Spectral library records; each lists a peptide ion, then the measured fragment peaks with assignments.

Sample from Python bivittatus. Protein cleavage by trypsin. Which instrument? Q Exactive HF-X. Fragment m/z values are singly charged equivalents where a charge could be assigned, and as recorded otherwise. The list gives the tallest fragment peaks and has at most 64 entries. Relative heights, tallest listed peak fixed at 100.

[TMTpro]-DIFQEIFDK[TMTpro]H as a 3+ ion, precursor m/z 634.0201
110.072:62.70 H immonium
120.081:93.99 F immonium
136.076:22.52
156.077:78.86 y1
173.150:3.82
175.119:4.59
230.170:12.35
233.165:5.66
233.180:6.48
240.098:4.11 internal QE-H2O
241.082:4.41
248.194:4.17
257.129:10.68
258.109:16.27 internal QE
276.134:8.31 internal FQ
294.693:23.86 y2^2+
305.214:37.35 tag ion
323.225:11.32
340.701:9.07
352.207:12.95 y3^2+
388.287:38.65
404.284:4.32
404.730:7.02
418.298:10.46
420.242:38.06 b1
425.740:22.78 y4^2+
451.321:23.14
469.252:4.76
482.284:6.19 y5^2+
505.330:7.12 a2
508.341:4.06
514.297:7.96
521.289:6.50
533.325:94.48 b2
548.337:12.61 internal DK[TMTpro]
576.332:6.40
588.378:29.08 y2
624.309:4.48
628.015:6.09 precursor-H2O^3+
680.393:80.62 b3
684.364:3.90 y8^2+
695.403:18.32 internal FDK[TMTpro]
697.421:5.55
703.405:22.55 y3
723.379:6.33
780.455:4.32 a4
808.451:42.87 b4
832.466:5.02 y4-H2O
850.475:42.85 y4
858.990:4.53
871.961:6.68
909.498:13.20 a5
920.470:6.19 b5-NH3
937.493:100.00 b5
963.554:9.43 y5
983.517:6.24
1050.579:16.83 b6
1092.606:5.78 y6
1169.663:5.06
1312.672:11.90 b8
1329.698:6.05
1367.732:4.58 y8
1738.911:10.19
1743.927:17.92
Reliability: 99%

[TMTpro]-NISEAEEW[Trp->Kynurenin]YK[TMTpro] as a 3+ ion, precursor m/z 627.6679
110.072:18.77
120.045:4.74
120.081:4.02
136.076:20.35 Y immonium
146.060:28.88
155.081:2.76
163.087:5.02
173.092:6.11 internal EA-CO
174.055:23.33
175.119:3.58
183.076:3.96 internal EA-H2O
191.081:9.50
199.071:10.36 internal SE-H2O
201.087:17.52 internal EA
213.087:2.49
217.082:4.78 internal SE
230.170:11.38
231.097:3.05 internal EE-CO
232.177:2.90
233.180:5.76
241.082:10.18 internal EE-H2O
259.093:8.34 internal EE
291.113:11.93
292.671:2.55
302.114:14.78 internal EW[Trp->Kynurenin]-H2O
305.214:14.53 tag ion
312.119:3.28 internal EAE-H2O
319.108:3.17
320.125:2.67 internal EW[Trp->Kynurenin]
323.225:12.32
330.129:3.79 internal EAE
388.288:7.48
419.257:35.30 b1
451.320:100.00 y1
452.285:3.45
504.347:10.42 a2
508.342:2.66
532.342:39.72 b2
551.352:3.33
552.369:3.01
601.363:51.07 b3-H2O
614.383:80.76 y2
619.374:29.86 b3
664.435:4.27
669.389:5.41
693.387:2.40
720.421:9.52 a4
730.405:28.00 b4-H2O
748.416:78.17 b4
769.419:5.05
787.432:5.94 y3-NH3
791.458:4.86 a5
801.440:3.97 b5-H2O
804.458:15.61 y3
819.453:48.97 b5
915.489:2.98 y4-H2O
921.503:2.77
933.500:2.85 y4
934.503:4.65
948.496:15.94 b6
949.499:20.51
1077.540:8.57 b7
1094.564:10.07
1255.818:3.56
Reliability: 90%

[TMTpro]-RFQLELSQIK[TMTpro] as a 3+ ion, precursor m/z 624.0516
110.072:12.57
120.081:7.84 F immonium
136.076:5.06
197.128:3.22
216.098:4.73
230.170:11.18
233.180:5.29
290.181:4.35
305.214:8.70 tag ion
323.225:8.80
388.288:4.03
451.320:46.70 y1
564.404:20.58 y2
579.379:4.69
608.383:3.68 b2
674.452:3.60 y3-H2O
675.435:4.81 y3-NH3
692.462:6.76 y3
719.417:12.57 b3-NH3
736.442:4.74 b3
779.495:11.03 y4
821.532:6.43
832.501:4.89 b4-NH3
892.579:5.03 y5
950.574:12.51 a5
961.543:8.68 b5-NH3
978.569:40.72 b5
1063.659:8.26 a6
1091.655:15.76 b6
1150.693:7.71 a7
1160.666:3.58
1160.676:3.84 b7-H2O
1178.686:18.08 b7
1195.710:8.98
1278.749:22.81 a8
1288.731:10.05 b8-H2O
1306.743:42.82 b8
1331.770:8.31
1359.767:6.71
1391.833:14.71 y9-H2O
1419.828:13.42 b9
1484.852:4.71
1541.874:11.04
1547.871:4.66
1549.868:19.34
1555.891:10.38
1557.896:6.65
1558.902:14.40
1561.908:8.61
1565.934:9.23
1586.891:5.07
1620.878:3.39
1622.953:3.51
1637.966:3.92
1640.977:5.73
1691.982:5.06
1693.985:9.57
1697.998:8.83
1709.003:46.31
1714.018:100.00
1739.002:4.25
1743.013:3.96
1852.116:6.05
1870.140:81.59 precursor
Reliability: 99%